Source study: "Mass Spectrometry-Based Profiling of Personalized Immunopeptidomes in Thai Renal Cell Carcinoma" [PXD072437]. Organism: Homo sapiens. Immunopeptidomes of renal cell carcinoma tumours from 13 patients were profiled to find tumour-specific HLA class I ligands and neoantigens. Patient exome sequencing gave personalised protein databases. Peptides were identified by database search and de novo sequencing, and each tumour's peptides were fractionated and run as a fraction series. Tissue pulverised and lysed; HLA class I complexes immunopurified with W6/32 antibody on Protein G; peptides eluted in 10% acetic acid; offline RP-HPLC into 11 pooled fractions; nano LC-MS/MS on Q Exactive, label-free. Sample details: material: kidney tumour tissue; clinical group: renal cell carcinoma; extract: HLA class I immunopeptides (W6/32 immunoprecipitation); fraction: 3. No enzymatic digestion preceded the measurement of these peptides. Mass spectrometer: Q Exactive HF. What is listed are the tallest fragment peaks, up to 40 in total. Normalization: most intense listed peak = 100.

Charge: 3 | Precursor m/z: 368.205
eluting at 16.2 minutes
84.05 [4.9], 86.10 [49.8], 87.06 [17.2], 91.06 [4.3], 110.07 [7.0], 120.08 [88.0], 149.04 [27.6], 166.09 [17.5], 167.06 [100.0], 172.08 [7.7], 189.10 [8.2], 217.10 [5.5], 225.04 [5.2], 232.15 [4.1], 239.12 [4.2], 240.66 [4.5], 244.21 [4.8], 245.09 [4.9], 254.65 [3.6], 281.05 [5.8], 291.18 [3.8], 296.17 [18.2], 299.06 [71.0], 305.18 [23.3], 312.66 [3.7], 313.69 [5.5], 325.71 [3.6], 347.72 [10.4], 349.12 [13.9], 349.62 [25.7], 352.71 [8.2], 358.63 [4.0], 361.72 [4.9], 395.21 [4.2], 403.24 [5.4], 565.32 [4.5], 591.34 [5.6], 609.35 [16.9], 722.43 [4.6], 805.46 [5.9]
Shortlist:
1) THRITITNF	99%
Formula: C49H79N15O14
Calculated monoisotopic mass: 1101.5931 Da
Explained intensity: 46%
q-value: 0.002
Protein: Serine/threonine-protein kinase 40 (STK40, Q8N2I9)
Measured neutral mass: 1101.593 Da
Order not shown by the fragments: T1-H2, T7-N8
Identified fragments:
* 86.10 = L/I immonium
* 87.06 = N immonium
* 110.07 = H immonium
* 120.08 = F immonium
* 166.09 = y1
* 239.12 = b2
* 254.65 = b4(2+)
* 296.17 = b5-H2O(2+)
* 305.18 = b5(2+)
* 352.71 = b6-H2O(2+)
* 361.72 = b6(2+)
* 395.21 = b3
* 403.24 = b7-H2O(2+)
* 591.34 = b5-H2O
* 609.35 = b5
* 722.43 = b6
* 805.46 = b7-H2O